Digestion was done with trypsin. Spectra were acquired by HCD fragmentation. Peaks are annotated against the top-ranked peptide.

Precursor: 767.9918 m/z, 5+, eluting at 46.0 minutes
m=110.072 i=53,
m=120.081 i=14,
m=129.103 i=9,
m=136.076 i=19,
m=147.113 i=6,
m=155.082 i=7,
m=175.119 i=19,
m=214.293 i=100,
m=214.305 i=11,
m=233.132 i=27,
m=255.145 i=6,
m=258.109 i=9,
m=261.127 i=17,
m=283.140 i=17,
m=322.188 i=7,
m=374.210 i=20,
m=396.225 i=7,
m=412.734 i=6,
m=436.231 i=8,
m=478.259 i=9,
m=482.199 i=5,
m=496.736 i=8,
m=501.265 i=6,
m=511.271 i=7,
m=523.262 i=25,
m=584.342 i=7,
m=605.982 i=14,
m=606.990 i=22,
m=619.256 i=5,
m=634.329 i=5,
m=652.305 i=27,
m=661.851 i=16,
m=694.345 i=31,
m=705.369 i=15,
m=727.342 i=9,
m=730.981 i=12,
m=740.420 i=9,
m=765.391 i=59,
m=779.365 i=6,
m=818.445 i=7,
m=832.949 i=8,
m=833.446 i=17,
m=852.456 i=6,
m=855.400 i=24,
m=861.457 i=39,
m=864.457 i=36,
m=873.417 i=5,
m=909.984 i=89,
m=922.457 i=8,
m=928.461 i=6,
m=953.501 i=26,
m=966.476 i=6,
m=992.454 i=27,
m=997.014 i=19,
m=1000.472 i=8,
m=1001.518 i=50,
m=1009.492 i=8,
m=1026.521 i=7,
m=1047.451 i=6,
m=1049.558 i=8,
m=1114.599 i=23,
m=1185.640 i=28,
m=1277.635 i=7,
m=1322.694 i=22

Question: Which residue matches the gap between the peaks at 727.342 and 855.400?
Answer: It works out to 128.058, which fits glutamine (Q) (residue mass 128.059).

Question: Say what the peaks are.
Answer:
175.119: y1
322.188: y2
436.231: y4
523.262: y5
652.305: y6
765.391: y7
864.457: y8
1001.518: y9
501.265: y9++
1114.599: y10
1185.640: y11
1322.694: y12
661.851: y12++
832.949: y16++
861.457: y17++
909.984: y18++
606.990: y18+++
953.501: y19++
997.014: y20++
261.127: b2
374.210: b3
511.271: b4
727.342: b6
855.400: b7
992.454: b8
496.736: b8++
694.345: b12++
922.457: b16++
1009.492: b18++
852.456: y17-H2O++
928.461: b8-CH4SO
233.132: a2
155.082: internal PG
258.109: internal EQ
283.140: internal PGQ
396.225: internal PGQL
482.199: internal HSEQ
110.072: Imm-H
120.081: Imm-F

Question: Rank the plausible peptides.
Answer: M[Oxidation]LLHSEQHPGQLKDNVSSPGGATIHALHVLESGGFR, 0.99

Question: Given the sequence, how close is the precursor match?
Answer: Computed m/z 767.9918, giving +0.1 ppm error.

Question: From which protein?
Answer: Pyrroline-5-carboxylate reductase 1, mitochondrial (PYCR1, P32322, Homo sapiens), residues 216 to 251.